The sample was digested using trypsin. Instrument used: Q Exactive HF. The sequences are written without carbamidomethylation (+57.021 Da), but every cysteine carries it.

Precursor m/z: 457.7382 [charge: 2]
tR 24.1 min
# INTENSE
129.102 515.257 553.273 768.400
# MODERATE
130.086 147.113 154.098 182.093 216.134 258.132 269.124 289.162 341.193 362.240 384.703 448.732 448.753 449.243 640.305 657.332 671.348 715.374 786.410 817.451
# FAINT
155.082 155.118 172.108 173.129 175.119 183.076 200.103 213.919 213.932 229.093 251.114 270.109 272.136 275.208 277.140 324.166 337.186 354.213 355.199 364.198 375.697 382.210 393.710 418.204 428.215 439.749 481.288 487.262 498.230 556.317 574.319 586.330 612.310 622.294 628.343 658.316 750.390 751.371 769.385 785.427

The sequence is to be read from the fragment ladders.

The uncharged mass of the precursor at m/z 457.7382 (2+) is 913.462 Da.

y ladder, starting at 19.018 for water plus a proton, read from the C-terminus:
y1 175.119: +156.101 = R
y2 289.162: +114.043 = N
y3 418.204: +129.042 = E
y4 515.257: +97.053 = P
y5 628.343: +113.086 = L/I
y6 715.374: +87.031 = S
y7 786.410: +71.036 = A
Delta (MH+ - last y): 128.06 = Q

Sequence matched: QASIPENR (theoretical mass 913.462 Da). Caveat: nothing in these steps tells L from I.

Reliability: very high
Peak labels:
m/z 172.108: a2
m/z 175.119: y1
m/z 182.093: b2-H2O
m/z 183.076: b2-NH3
m/z 200.103: b2
m/z 258.132: y4++
m/z 269.124: b3-H2O
m/z 270.109: b3-NH3
m/z 272.136: y2-NH3
m/z 289.162: y2
m/z 382.210: b4-H2O
m/z 384.703: y7-H2O++
m/z 393.710: y7++
m/z 418.204: y3
m/z 448.732: p-H2O++
m/z 498.230: y4-NH3
m/z 515.257: y4
m/z 628.343: y5
m/z 715.374: y6
m/z 768.400: y7-H2O
m/z 769.385: y7-NH3
m/z 786.410: y7